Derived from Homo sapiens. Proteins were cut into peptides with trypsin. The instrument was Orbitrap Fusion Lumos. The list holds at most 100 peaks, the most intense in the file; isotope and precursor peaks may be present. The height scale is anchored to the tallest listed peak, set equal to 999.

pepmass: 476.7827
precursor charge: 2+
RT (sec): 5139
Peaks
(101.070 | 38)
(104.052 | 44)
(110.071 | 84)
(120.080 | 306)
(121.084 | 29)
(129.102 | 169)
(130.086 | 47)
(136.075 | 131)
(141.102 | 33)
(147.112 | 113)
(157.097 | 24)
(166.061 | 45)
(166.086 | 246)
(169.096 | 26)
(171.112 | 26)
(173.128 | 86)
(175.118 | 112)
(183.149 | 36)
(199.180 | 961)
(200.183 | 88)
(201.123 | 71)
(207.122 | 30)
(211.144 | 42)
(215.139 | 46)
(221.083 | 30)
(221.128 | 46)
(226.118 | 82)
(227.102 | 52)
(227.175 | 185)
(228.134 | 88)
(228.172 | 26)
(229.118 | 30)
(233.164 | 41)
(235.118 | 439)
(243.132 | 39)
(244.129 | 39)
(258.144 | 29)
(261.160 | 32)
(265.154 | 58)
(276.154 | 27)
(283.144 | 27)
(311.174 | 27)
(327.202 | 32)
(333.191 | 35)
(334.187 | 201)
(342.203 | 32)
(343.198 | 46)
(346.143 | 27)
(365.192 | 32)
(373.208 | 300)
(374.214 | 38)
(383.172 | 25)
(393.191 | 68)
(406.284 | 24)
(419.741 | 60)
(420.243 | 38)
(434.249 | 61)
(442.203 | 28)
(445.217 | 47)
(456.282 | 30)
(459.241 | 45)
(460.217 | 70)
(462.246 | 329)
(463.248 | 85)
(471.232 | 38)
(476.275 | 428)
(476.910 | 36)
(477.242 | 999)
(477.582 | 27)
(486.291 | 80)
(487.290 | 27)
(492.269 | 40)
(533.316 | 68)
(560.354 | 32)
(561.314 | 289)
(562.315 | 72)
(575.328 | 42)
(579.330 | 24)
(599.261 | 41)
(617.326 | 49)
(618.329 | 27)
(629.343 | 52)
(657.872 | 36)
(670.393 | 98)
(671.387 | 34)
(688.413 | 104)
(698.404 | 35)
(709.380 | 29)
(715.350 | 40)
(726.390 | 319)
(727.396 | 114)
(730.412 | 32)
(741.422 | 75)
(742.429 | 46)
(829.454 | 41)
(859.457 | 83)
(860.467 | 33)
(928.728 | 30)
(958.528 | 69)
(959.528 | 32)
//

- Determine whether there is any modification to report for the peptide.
  No, none to report.

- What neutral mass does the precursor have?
  Neutral mass: 951.551 Da; formula: (m/z − 1.00728) × 2.

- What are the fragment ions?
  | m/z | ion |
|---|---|
| 166.086 | y1 |
| 265.154 | y2 |
| 629.343 | y5 |
| 726.390 | y6 |
| 227.175 | b2 |
| 560.354 | b5 |
| 688.413 | b6 |
| 671.387 | b6-NH3 |
| 199.180 | a2 |
| 327.202 | internal-VQV |
| 334.187 | internal-PHV |
| 365.192 | internal-HVQ |
| 462.246 | internal-PHVQ |
| 561.314 | internal-PHVQV |
| 101.070 | Imm-Q |
| 110.071 | Imm-H |
| 120.080 | Imm-F |
| 121.084 | Imm-F 13C |
| 200.183 | a2 13C |
| 463.248 | internal-PHVQ 13C |
| 562.315 | internal-PHVQV 13C |
| 727.396 | y6 13C |

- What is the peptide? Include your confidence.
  {"LIPHVQVF": "strong, 95%"}

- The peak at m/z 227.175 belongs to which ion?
  For m/z 227.175, the assignment is b2: the first 2 residues (LI), charge 1+.

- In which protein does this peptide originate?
  Endoplasmic reticulum transmembrane helix translocase (ATP13A1, Q9HD20), residues 830 to 837.